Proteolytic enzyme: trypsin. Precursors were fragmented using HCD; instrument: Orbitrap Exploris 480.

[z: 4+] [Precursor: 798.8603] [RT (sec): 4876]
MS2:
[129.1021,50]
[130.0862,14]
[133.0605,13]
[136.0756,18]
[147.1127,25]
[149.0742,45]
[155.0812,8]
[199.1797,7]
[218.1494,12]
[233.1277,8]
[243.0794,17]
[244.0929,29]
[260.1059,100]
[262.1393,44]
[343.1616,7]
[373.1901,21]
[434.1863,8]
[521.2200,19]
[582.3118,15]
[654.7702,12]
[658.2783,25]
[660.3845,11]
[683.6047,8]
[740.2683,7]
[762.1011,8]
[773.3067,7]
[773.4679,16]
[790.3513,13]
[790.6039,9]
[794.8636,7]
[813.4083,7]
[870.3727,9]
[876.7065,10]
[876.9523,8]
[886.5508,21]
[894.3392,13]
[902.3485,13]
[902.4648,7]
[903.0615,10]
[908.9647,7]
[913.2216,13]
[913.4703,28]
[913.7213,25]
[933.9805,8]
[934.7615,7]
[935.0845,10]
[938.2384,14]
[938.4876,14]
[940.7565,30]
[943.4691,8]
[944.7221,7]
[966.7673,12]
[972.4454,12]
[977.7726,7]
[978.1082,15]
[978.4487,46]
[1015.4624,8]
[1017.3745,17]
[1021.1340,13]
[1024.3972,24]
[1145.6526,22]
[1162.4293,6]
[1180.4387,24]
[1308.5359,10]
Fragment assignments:
- y1-H2O, 129.1021
- y1-NH3, 130.0862
- imm Y, 136.0756
- y1, 147.1127
- b2-NH3, 243.0794
- b2, 260.1059
- y2, 262.1393
- b3, 373.1901
- y4, 434.1863
- y5, 521.2200
- y11^2, 654.7702
- y6, 658.2783
- int PYCNFD, 740.2683
- y7, 773.3067
- y15^2, 894.3392
- y8, 902.3485
- y22^3, 903.0615
- y23^3, 940.7565
- b24^3, 977.7726
- b24^3+i, 978.1082
- y24^3, 978.4487
- y9, 1017.3745
- y25^3, 1021.1340
- y17^2, 1024.3972
- b9, 1145.6526
- y10-H2O, 1162.4293
- y10, 1180.4387
- y11, 1308.5359
Rank 1: MQILVERFKPYCNFDKYDEDHSGDDK, 90%
Modifications: none
Calculated monoisotopic mass: 3191.4328 Da
Share of listed intensity explained: 58%
Residues whose order the peaks leave open: V5-K9, P10-Y11, C12-D15, G23-D24